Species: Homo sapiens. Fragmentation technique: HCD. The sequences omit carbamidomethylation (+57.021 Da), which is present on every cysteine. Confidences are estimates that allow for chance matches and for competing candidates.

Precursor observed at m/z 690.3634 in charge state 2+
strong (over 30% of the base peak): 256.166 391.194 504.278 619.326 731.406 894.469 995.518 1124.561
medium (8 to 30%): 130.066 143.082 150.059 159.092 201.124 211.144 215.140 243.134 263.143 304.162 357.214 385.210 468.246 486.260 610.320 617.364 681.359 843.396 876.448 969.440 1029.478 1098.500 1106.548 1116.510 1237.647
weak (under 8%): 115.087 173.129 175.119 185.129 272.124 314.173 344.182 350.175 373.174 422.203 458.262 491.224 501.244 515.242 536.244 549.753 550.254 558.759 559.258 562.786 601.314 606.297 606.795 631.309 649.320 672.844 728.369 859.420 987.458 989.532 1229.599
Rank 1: AAIETYNLLSER (high, 99%)
Mods: none
Molecular formula: C60H98N16O21
Calculated monoisotopic mass: 1378.7092 Da
Backbone bonds with an ion: 10 of 11
From protein: Ribonucleoside-diphosphate reductase large subunit (RRM1, P23921)
Protein positions: 185-196
Species: Homo sapiens
Neutral mass: 1378.712 Da
Order taken from the database: none
Ion assignments: [(995.518, "y8"), (1124.561, "y9"), (894.469, "y7"), (391.194, "y3"), (731.406, "y6"), (256.166, "b3"), (504.278, "y4"), (619.326, "y10^2"), (610.320, "y10-H2O^2"), (681.359, "precursor-H2O^2"), (385.210, "b4"), (243.134, "internal IE"), (617.364, "y5"), (486.260, "b5"), (1106.548, "y9-H2O"), (357.214, "a4"), (1237.647, "y10"), (143.082, "b2"), (201.124, "internal LS"), (468.246, "b5-H2O"), (876.448, "b8"), (215.140, "internal IE-CO"), (304.162, "y2"), (175.119, "y1"), (631.309, "b6-H2O"), (344.182, "internal IET"), (989.532, "b9"), (115.087, "a2"), (562.786, "y9^2"), (859.420, "b8-NH3"), (173.129, "internal LS-CO"), (185.129, "internal AI"), (649.320, "b6"), (458.262, "a5"), (314.173, "internal AIE")]